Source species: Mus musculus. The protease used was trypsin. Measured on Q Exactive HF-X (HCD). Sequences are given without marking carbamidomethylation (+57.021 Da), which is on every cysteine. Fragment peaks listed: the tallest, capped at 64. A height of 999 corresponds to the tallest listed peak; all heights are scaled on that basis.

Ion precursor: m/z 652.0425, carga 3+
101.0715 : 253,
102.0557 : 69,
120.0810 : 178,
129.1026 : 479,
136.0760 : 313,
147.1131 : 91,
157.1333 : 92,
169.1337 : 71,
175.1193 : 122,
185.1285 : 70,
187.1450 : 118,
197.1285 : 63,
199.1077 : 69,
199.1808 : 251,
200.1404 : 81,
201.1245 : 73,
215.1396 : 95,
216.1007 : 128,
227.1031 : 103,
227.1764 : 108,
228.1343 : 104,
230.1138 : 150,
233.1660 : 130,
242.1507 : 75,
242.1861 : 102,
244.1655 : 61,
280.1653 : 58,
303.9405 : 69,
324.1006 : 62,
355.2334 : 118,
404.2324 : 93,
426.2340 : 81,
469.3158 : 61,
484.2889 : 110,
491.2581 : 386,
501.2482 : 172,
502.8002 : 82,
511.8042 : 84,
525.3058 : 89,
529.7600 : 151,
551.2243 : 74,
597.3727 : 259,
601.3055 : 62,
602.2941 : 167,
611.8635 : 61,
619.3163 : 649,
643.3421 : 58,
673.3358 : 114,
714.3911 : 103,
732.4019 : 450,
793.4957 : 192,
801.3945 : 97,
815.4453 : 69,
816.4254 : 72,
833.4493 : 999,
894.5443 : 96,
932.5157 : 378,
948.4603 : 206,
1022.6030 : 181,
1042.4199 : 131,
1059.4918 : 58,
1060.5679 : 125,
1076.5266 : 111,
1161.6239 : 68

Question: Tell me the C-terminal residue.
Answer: R = arginine.

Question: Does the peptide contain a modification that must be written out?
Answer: Nope.

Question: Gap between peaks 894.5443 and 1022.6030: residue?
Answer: Gap 128.0587: glutamine (Q), residue mass 128.0586.

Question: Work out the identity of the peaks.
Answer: 175.12 [y1 +R]; 491.26 [y4 +STQ]; 619.32 [y5 +Q]; 732.40 [y6 +L]; 833.45 [y7 +T]; 932.52 [y8 +V]; 1060.57 [y9 +Q]; 1161.62 [y10 +T]; 242.19 [b2 +LK]; 469.32 [b5 +AGV]; 597.37 [b7 +GA]; 793.50 [b9 +PV]; 894.54 [b10 +T]; 1022.60 [b11 +Q]; 511.80 [b11++]; 611.86 [b13++ +VT]; 601.31 [y5-H2O]; 602.29 [y5-NH3]; 714.39 [y6-H2O]; 815.45 [y7-H2O]; 816.43 [y7-NH3]; 502.80 [b11-H2O++]; 169.13 [int(PV-CO)]; 187.15 [int(TL-CO)]; 197.13 [int(PV)]; 200.14 [int(KA)]; 201.12 [int(VT)]; 215.14 [int(TL)]; 228.13 [int(QV)]; 230.11 [int(TQ)]; 242.15 [int(LQ)]; 426.23 [int(PVTQ)]; 525.31 [int(PVTQV)]; 101.07 [immonium Q]

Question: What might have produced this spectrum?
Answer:
1) LKAGVGAPVTQVTLQSTQR [98%]

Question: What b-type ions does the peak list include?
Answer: b2, b5, b7, b9, b10, b11 and b13.

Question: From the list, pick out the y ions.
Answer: y1, y4, y5, y6, y7, y8, y9 and y10.

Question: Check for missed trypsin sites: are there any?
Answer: 1 in total, after K2.